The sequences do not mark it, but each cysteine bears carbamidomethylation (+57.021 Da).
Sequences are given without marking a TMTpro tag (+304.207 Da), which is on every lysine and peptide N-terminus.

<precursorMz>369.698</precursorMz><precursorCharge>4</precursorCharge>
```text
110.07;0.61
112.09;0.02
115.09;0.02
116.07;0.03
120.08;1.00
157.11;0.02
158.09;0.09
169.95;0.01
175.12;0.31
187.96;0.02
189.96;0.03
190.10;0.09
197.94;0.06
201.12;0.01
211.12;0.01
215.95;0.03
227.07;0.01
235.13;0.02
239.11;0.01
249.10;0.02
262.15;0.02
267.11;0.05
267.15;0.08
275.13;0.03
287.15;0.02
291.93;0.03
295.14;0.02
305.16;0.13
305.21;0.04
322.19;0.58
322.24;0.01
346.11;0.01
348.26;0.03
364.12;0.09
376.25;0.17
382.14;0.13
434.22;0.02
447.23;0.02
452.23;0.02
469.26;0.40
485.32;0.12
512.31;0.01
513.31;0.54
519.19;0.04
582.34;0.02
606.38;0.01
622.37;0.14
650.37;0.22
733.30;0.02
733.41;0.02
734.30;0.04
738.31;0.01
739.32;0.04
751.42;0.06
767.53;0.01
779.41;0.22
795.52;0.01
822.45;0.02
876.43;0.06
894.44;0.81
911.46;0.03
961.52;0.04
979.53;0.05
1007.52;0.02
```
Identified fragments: 175.12 (y(1) +R); 322.19 (y(2) +F); 469.26 (y(3) +F); 235.13 (y(3)^2); 582.34 (y(4) +I); 376.25 (b(1) +A); 513.31 (b(2) +H); 650.37 (b(3) +H); 779.41 (b(4) +E); 894.44 (b(5) +D); 1007.52 (b(6) +I); 157.11 (y(1)-18); 158.09 (y(1)-17); 305.16 (y(2)-17); 452.23 (y(3)-17); 876.43 (b(5)-18); 348.26 (a(1)); 485.32 (a(2)); 622.37 (a(3)); 751.42 (a(4)); 979.53 (a(6)); 239.11 (HE-28 internal); 249.10 (HE-18 internal); 267.11 (HE internal); 267.15 (FF-28 internal); 275.13 (HH internal); 295.14 (FF internal); 364.12 (HED-18 internal); 382.14 (HED internal); 519.19 (HHED internal); 110.07 (imm. H); 112.09 (imm. R-17); 120.08 (imm. F); 305.21 (cleaved tag)
Best hit: AHHEDIFFR (prob. 0.99)
Chemical formula: C62[13C]7H99N17[15N]2O17; Calculated mass: 1474.7642 Da; Share of listed intensity explained: 90%; Taxon: Python bivittatus; Measured neutral mass: 1474.763 Da; Order not fixed by the main ion series: none

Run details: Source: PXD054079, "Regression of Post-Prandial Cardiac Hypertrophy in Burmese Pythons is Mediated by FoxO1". Taxonomy: Python bivittatus. Conditions of this sample: material: heart ventricle tissue; mixed: pooled feeding timepoints (TMT multiplex). The peptides come from proteins digested with trypsin. The data come from Q Exactive HF-X. Charge deconvolution was applied to those fragments whose charge was readable.